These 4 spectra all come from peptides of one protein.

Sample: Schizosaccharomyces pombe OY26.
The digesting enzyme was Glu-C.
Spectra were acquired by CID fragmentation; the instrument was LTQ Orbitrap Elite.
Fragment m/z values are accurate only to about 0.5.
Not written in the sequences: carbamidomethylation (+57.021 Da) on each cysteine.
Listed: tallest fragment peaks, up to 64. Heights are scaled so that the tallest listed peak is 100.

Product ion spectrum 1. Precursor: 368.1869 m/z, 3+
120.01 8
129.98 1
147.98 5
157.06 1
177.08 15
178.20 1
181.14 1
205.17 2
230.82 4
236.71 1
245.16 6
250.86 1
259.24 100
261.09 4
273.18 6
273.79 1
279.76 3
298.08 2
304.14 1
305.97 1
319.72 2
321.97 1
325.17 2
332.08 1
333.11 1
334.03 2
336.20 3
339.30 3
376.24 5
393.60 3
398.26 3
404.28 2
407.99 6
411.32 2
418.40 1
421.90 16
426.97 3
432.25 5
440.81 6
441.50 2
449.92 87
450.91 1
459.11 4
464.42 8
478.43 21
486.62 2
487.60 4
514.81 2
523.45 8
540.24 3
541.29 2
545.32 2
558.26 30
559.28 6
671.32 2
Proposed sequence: GFRALCHLE
Est. probability: 99%
Peaks accounted for:
120.01 8 imm(F)
129.98 1 ?
147.98 5 y1
157.06 1 ?
177.08 15 a2
178.20 1 ?
181.14 1 ?
205.17 2 b2
230.82 4 ?
236.71 1 ?
245.16 6 ?
250.86 1 ?
259.24 100 ?
261.09 4 y2
273.18 6 b5²⁺
273.79 1 ?
279.76 3 y4²⁺
298.08 2 ?
304.14 1 ?
305.97 1 ?
319.72 2 ?
321.97 1 ?
325.17 2 ?
332.08 1 ?
333.11 1 ?
334.03 2 ?
336.20 3 y5²⁺
339.30 3 ?
376.24 5 ?
393.60 3 ?
398.26 3 y3
404.28 2 ?
407.99 6 ?
411.32 2 ?
418.40 1 ?
421.90 16 b7²⁺
426.97 3 ?
432.25 5 b4
440.81 6 ?
441.50 2 ?
449.92 87 y7²⁺
450.91 1 ?
459.11 4 ?
464.42 8 ?
478.43 21 b8²⁺
486.62 2 ?
487.60 4 ?
514.81 2 ?
523.45 8 y8²⁺
540.24 3 y4-H2O
541.29 2 ?
545.32 2 ?
558.26 30 y4
559.28 6 y4 M+1
671.32 2 y5

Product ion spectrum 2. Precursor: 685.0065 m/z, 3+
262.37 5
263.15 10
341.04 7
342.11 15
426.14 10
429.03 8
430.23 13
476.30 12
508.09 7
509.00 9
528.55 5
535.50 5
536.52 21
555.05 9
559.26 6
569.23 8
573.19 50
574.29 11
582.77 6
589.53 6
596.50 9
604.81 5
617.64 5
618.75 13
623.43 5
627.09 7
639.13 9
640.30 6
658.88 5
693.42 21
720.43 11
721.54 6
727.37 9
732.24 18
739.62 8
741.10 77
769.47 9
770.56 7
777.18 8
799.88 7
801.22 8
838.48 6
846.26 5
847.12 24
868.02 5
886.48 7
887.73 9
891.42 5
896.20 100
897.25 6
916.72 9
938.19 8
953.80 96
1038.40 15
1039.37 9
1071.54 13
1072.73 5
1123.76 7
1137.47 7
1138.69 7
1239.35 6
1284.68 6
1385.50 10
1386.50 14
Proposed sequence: NKNVLVTFVTCGFPNVDE
Est. probability: 99%
Peaks accounted for:
262.37 5 ?
263.15 10 y2
341.04 7 ?
342.11 15 ?
426.14 10 ?
429.03 8 ?
430.23 13 ?
476.30 12 y4
508.09 7 ?
509.00 9 ?
528.55 5 ?
535.50 5 ?
536.52 21 ?
555.05 9 ?
559.26 6 ?
569.23 8 b5
573.19 50 y5
574.29 11 y5 M+1
582.77 6 ?
589.53 6 ?
596.50 9 ?
604.81 5 ?
617.64 5 ?
618.75 13 ?
623.43 5 ?
627.09 7 ?
639.13 9 b11²⁺
640.30 6 ?
658.88 5 ?
693.42 21 ?
720.43 11 y6
721.54 6 y6 M+1
727.37 9 ?
732.24 18 b13-H2O²⁺ or b13-NH3²⁺
739.62 8 ?
741.10 77 b13²⁺
769.47 9 b7
770.56 7 ?
777.18 8 y7
799.88 7 ?
801.22 8 ?
838.48 6 ?
846.26 5 ?
847.12 24 ?
868.02 5 ?
886.48 7 ?
887.73 9 ?
891.42 5 ?
896.20 100 b16²⁺
897.25 6 ?
916.72 9 b8
938.19 8 ?
953.80 96 b17²⁺
1038.40 15 y9
1039.37 9 y9 M+1
1071.54 13 ?
1072.73 5 ?
1123.76 7 ?
1137.47 7 y10
1138.69 7 ?
1239.35 6 ?
1284.68 6 y11
1385.50 10 y12
1386.50 14 ?

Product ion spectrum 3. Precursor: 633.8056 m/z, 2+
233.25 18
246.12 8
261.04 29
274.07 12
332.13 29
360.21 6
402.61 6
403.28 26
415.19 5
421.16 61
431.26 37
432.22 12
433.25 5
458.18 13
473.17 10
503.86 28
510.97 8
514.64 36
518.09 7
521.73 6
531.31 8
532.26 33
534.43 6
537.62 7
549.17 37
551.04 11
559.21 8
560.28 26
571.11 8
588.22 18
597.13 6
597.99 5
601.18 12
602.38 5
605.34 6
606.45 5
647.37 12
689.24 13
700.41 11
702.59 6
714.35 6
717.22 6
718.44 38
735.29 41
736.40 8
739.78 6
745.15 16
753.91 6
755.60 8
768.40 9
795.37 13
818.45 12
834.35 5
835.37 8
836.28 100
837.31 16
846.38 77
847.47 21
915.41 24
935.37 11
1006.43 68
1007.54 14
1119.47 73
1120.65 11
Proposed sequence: FIAVTDAQCLE
Est. probability: 98%
Peaks accounted for:
233.25 18 a2
246.12 8 ?
261.04 29 y2 or b2
274.07 12 ?
332.13 29 b3
360.21 6 ?
402.61 6 ?
403.28 26 a4
415.19 5 ?
421.16 61 y3
431.26 37 b4
432.22 12 b4 M+1
433.25 5 ?
458.18 13 ?
473.17 10 ?
503.86 28 ?
510.97 8 ?
514.64 36 ?
518.09 7 ?
521.73 6 ?
531.31 8 y4-H2O
532.26 33 b5
534.43 6 ?
537.62 7 ?
549.17 37 y4
551.04 11 ?
559.21 8 ?
560.28 26 ?
571.11 8 ?
588.22 18 ?
597.13 6 ?
597.99 5 ?
601.18 12 ?
602.38 5 ?
605.34 6 ?
606.45 5 ?
647.37 12 b6
689.24 13 ?
700.41 11 b7-H2O
702.59 6 ?
714.35 6 ?
717.22 6 y6-H2O
718.44 38 b7
735.29 41 y6
736.40 8 y6 M+1
739.78 6 ?
745.15 16 ?
753.91 6 ?
755.60 8 ?
768.40 9 ?
795.37 13 ?
818.45 12 ?
834.35 5 ?
835.37 8 ?
836.28 100 y7
837.31 16 y7 M+1
846.38 77 b8
847.47 21 b8 M+1
915.41 24 ?
935.37 11 y8
1006.43 68 y9
1007.54 14 y9 M+1
1119.47 73 y10
1120.65 11 y10 M+1

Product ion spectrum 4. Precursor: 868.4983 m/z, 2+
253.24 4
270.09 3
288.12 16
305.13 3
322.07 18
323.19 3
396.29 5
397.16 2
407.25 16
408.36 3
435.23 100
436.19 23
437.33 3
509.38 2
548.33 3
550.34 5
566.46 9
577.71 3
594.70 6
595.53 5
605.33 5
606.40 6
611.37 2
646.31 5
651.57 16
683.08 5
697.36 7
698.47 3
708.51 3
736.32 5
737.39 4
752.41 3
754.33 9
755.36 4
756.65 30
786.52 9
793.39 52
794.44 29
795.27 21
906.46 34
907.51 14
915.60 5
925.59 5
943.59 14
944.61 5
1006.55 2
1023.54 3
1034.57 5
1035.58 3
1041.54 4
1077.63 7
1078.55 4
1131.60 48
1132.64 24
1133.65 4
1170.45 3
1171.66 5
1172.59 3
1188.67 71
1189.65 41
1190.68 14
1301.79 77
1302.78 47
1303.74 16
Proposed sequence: [Gln->pyro-Glu]-QLPILGPKIGWDLRF
Est. probability: 99%
Peaks accounted for:
253.24 4 ?
270.09 3 ?
288.12 16 ?
305.13 3 ?
322.07 18 y2 or b3
323.19 3 ?
396.29 5 ?
397.16 2 ?
407.25 16 a4
408.36 3 ?
435.23 100 y3 or b4
436.19 23 ?
437.33 3 ?
509.38 2 ?
548.33 3 b5
550.34 5 y4
566.46 9 y9²⁺
577.71 3 ?
594.70 6 ?
595.53 5 ?
605.33 5 b6
606.40 6 ?
611.37 2 ?
646.31 5 ?
651.57 16 y11²⁺ or b12²⁺
683.08 5 ?
697.36 7 ?
698.47 3 ?
708.51 3 ?
736.32 5 y5
737.39 4 ?
752.41 3 ?
754.33 9 ?
755.36 4 ?
756.65 30 y13²⁺
786.52 9 ?
793.39 52 y6
794.44 29 y6 M+1
795.27 21 ?
906.46 34 y7
907.51 14 y7 M+1
915.60 5 a9
925.59 5 b9-H2O
943.59 14 b9
944.61 5 b9 M+1
1006.55 2 ?
1023.54 3 ?
1034.57 5 y8
1035.58 3 y8 M+1
1041.54 4 ?
1077.63 7 ?
1078.55 4 ?
1131.60 48 y9
1132.64 24 y9 M+1
1133.65 4 ?
1170.45 3 ?
1171.66 5 y10-NH3
1172.59 3 y10-NH3 M+1
1188.67 71 y10
1189.65 41 y10 M+1
1190.68 14 ?
1301.79 77 y11
1302.78 47 y11 M+1
1303.74 16 ?

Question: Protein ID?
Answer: Tryptophan synthase (trp2, O13831).

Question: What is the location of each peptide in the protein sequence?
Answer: NKNVLVTFVTCGFPNVDE (16-33), FIAVTDAQCLE (618-628), GFRALCHLE (629-637), QLPILGPKIGWDLRF (683-697).

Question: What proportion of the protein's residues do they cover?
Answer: Together they cover 53 out of 697 residues (8%).